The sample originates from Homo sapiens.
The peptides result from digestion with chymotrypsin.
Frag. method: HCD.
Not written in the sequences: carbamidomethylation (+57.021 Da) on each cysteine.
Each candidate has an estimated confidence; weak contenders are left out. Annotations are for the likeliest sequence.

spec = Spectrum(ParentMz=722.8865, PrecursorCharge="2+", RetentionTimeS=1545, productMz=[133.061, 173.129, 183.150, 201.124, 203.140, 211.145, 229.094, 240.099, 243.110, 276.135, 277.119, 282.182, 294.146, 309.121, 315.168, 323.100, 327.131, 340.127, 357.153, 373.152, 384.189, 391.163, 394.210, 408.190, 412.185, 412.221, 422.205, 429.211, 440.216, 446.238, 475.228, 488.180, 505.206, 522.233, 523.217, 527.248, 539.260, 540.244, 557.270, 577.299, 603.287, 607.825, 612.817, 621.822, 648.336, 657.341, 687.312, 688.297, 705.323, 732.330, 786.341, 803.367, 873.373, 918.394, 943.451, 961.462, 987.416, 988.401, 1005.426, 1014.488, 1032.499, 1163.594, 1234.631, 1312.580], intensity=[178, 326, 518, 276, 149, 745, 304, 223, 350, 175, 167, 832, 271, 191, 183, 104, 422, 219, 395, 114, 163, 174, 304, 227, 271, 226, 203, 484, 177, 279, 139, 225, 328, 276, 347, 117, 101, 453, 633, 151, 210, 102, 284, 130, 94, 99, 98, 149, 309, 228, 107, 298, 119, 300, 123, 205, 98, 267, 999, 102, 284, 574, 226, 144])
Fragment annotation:
y2+ +AL	203.14
y13+	1163.59
y14+ +A	1234.63
b2+ +PL	211.15
b3+ +A	282.18
b14++	621.82
b15++ +A	657.34
b13-H2O++	577.30
b14-H2O++	612.82
b15-H2O++	648.34
a2+	183.15
Call: PLAPSSKSTSGGTAAL [probable]
Formula: C61H105N17O23; Calculated monoisotopic mass: 1443.7569 Da; Bond coverage: 4 of 15; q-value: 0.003; Measured neutral mass: 1443.758 Da; Residues whose order the peaks leave open: P1-L2, P4-A14